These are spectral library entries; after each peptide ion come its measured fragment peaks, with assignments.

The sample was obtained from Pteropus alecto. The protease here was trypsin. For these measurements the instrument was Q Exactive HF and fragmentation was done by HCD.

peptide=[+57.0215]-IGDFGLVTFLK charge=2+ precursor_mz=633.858
<peaks>
• 112.08 — 25
• 120.08 — 130 immonium F
• 123.15 — 13
• 127.08 — 15
• 127.12 — 18
• 129.10 — 61 y(1)-H2O
• 130.09 — 38 y(1)-NH3
• 133.62 — 16
• 136.08 — 45
• 138.09 — 28
• 143.12 — 1000 a(1)
• 147.11 — 44 y(1)
• 183.11 — 27
• 200.14 — 49 a(2)
• 201.19 — 18
• 228.13 — 58 b(2)
• 242.15 — 19
• 249.12 — 18 TF internal
• 249.16 — 28
• 255.16 — 33
• 260.20 — 41 y(2)
• 263.10 — 18 DF internal
• 268.17 — 17
• 275.47 — 14
• 277.16 — 15
• 297.69 — 34
• 298.14 — 44
• 310.69 — 49
• 320.12 — 21 GDF internal
• 323.70 — 56
• 330.18 — 23
• 343.16 — 74 b(3)
• 353.22 — 19
• 366.23 — 38
• 378.74 — 29
• 379.24 — 48
• 392.24 — 31
• 405.25 — 18
• 407.26 — 31 y(3)
• 430.73 — 16
• 438.61 — 17
• 464.28 — 21
• 490.23 — 28 b(4)
• 494.64 — 25
• 494.97 — 21
• 502.23 — 27
• 508.32 — 93 y(4)
• 518.30 — 22
• 548.84 — 17
• 607.38 — 43 y(5)
• 608.38 — 17
• 625.87 — 18
• 627.33 — 16
• 649.34 — 20
• 720.48 — 22
• 777.49 — 67 y(7)
• 924.55 — 35 y(8)
• 991.54 — 32
• 1039.58 — 27 y(9)
• 1040.56 — 21
• 1096.60 — 128 y(10)
• 1108.59 — 22
• 1263.09 — 18
</peaks>
Assignment confidence: fairly confident

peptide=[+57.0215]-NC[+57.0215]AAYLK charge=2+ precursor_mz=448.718
<peaks>
• 101.07 — 49
• 102.06 — 53
• 110.07 — 96
• 116.02 — 78
• 120.08 — 71
• 127.05 — 820
• 129.10 — 580 y(1)-H2O
• 130.09 — 608 y(1)-NH3
• 133.04 — 176 immonium C(cam)
• 136.08 — 671 immonium Y
• 144.08 — 396 a(1)
• 145.06 — 55
• 147.11 — 1000 y(1)
• 172.07 — 182 b(1)
• 175.12 — 95
• 182.06 — 133
• 189.10 — 391
• 193.06 — 120
• 196.07 — 63
• 207.11 — 107 AY-CO internal
• 208.07 — 48
• 221.06 — 116
• 222.09 — 53
• 224.07 — 93
• 228.04 — 51
• 232.07 — 58 C[+57.0215]A internal
• 235.11 — 148 AY internal
• 241.09 — 108
• 242.06 — 62
• 242.19 — 105 y(2)-H2O
• 249.16 — 111
• 260.20 — 668 y(2)
• 261.12 — 55
• 267.11 — 67
• 270.05 — 368
• 287.08 — 77
• 292.09 — 143
• 295.10 — 125
• 299.08 — 51
• 303.11 — 195 C[+57.0215]AA internal
• 304.11 — 84 a(2)
• 306.14 — 326 AAY internal
• 313.10 — 132
• 322.67 — 70
• 332.10 — 117 b(2)
• 344.10 — 117
• 348.67 — 55
• 357.68 — 463
• 360.03 — 53
• 361.03 — 83
• 362.03 — 111
• 383.10 — 53
• 386.11 — 93 b(3)-NH3
• 396.69 — 86
• 403.14 — 72 b(3)
• 415.14 — 94
• 423.26 — 351 y(3)
• 455.16 — 56
• 466.17 — 51 C[+57.0215]AAY internal
• 474.18 — 97 b(4)
• 476.16 — 50
• 494.30 — 628 y(4)
• 565.33 — 479 y(5)
• 725.37 — 106 y(6)
</peaks>
Assignment confidence: fairly confident